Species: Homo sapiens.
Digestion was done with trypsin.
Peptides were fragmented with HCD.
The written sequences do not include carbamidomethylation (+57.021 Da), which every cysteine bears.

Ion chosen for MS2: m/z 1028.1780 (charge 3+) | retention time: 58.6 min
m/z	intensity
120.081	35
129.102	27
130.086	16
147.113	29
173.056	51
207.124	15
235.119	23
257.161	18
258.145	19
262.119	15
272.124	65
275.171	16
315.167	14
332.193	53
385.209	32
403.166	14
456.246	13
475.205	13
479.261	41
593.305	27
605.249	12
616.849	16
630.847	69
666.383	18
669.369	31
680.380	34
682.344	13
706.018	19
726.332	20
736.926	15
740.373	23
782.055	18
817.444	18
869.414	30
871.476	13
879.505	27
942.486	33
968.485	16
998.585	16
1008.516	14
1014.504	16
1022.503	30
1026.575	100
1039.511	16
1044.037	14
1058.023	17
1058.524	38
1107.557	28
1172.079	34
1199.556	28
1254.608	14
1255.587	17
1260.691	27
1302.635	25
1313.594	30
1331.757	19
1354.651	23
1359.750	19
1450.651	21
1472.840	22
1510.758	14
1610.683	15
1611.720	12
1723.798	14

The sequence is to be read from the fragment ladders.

A neutral mass of 3081.512 Da follows from the precursor at m/z 1028.1780 with charge 3+.

y ions read from the C-terminal end; the starting point is water plus a proton (19.018):
y1 147.113: +128.095 = K
y2 275.171: +128.058 = Q
y3 332.193: +57.022 = G
y4 479.261: +147.068 = F
y5 593.305: +114.044 = N
y6 740.373: +147.068 = F
y7 869.414: +129.041 = E
y8 968.485: +99.071 = V
y10 1199.556: +231.071 = a gap (could be A + C(+57.02), in either order)
y11 1313.594: +114.038 = N
y12 1450.651: +137.057 = H
y13 1610.683: +160.032 = C(+57.02)
End of the y ladder to MH+: 1471.84 = an unread stretch

b-ion ladder, read starting at the N-terminus, from a single proton (1.007):
b ion 173.056: +172.049 = a gap (could be D + G, in either order)
b ion 272.124: +99.068 = V
b ion 385.209: +113.085 = L/I
b ion 456.246: +71.037 = A
b ion 669.369: +213.123 = a gap (could be G + R, or N + V, in either order)
b ion 879.505: +210.136 = a gap (could be L/I + P, in either order)
b ion 1026.575: +147.070 = F
b ion 1260.691: +234.116 = a gap (could be A + Y, or F + S, or H + P, in either order)
b ion 1359.750: +99.059 = V
b ion 1472.840: +113.090 = L/I

These steps get as far as (172.049 Da)VLA(213.123 Da)(210.136 Da)F(234.116 Da)VLCHN(231.071 Da)VEFNFGQK, leaving the gaps open. Any L could be I.

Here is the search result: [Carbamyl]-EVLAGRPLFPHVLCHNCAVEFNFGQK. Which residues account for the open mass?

The gap of 172.049 is [Carbamyl]-E, calculated 172.048.
The gap of 213.123 is GR, calculated 213.123.
The gap of 210.136 is PL, calculated 210.137.
The gap of 234.116 is PH, calculated 234.112.
The gap of 231.071 is C[Carbamidomethyl]A, calculated 231.068.
Peptide mass: 3081.507 Da (calculated).

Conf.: 99%
Matched peaks:
  120.081 imm F
  129.102 y1-H2O
  130.086 y1-NH3
  147.113 y1
  173.056 b1
  207.124 int(PH-CO)
  235.119 int(PH)
  257.161 y2-H2O
  258.145 y2-NH3
  262.119 int(FN)
  272.124 b2
  275.171 y2
  315.167 y3-NH3
  332.193 y3
  385.209 b3
  456.246 b4
  479.261 y4
  593.305 y5
  630.847 b11++
  669.369 b6
  680.380 b12++
  736.926 b13++
  740.373 y6
  869.414 y7
  879.505 b8
  942.486 b16++
  968.485 y8
  998.585 a9
  1022.503 b17++
  1026.575 b9
  1058.023 b18++
  1058.524 b18++ isotope
  1107.557 b19++
  1172.079 b20++
  1199.556 y10
  1260.691 b11
  1302.635 b22++
  1313.594 y11
  1331.757 a12
  1359.750 b12
  1450.651 y12
  1472.840 b13
  1610.683 y13